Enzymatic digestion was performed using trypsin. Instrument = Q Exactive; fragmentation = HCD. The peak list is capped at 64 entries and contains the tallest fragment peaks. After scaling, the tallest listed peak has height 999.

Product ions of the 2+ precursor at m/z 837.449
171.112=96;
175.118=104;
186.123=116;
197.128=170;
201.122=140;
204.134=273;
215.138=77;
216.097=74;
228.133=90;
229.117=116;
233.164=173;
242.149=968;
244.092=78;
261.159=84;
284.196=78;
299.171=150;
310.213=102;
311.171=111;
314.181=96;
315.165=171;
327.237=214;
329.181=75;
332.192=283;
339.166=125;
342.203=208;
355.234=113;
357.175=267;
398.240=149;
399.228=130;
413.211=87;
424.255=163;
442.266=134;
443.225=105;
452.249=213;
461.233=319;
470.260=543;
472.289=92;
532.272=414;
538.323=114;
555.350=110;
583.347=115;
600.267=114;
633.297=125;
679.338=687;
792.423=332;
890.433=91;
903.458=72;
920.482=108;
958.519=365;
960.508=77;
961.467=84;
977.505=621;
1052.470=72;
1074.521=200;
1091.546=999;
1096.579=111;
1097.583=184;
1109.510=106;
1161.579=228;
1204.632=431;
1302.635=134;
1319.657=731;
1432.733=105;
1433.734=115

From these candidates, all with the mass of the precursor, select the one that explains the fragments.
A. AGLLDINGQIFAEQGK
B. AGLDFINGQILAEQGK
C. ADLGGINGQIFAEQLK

Pick A, AGLLDINGQIFAEQGK. Compare the matched b and y ions: 16 for A, 7 for B and 1 for C.

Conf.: 0.99
Annotated peaks: y10 1091.546, b3 242.149, y12 1319.657, y6 679.338, y9 977.505, b5 470.260, y11 1204.632, y5 532.272, y7 792.423, y4 461.233, y3 332.192, y2 204.134, a4 327.237, b5-H2O 452.249, int. LLD 342.203, y10-NH3 1074.521, int. IF-CO 233.164, y3-NH3 315.165, int. GQI 299.171, int. LD-CO 201.122, y12-NH3 1302.635, a5 442.266, y2-H2O 186.123, int. LD 229.117, y13 isotope 1433.734, b6 583.347, b4 355.234, a6 555.350, y8 920.482, y4-H2O 443.225, y13 1432.733, y3-H2O 314.181, int. GL 171.112, int. IN 228.133, int. INGQ 413.211, int. IF 261.159, int. GLL 284.196, y8-NH3 903.458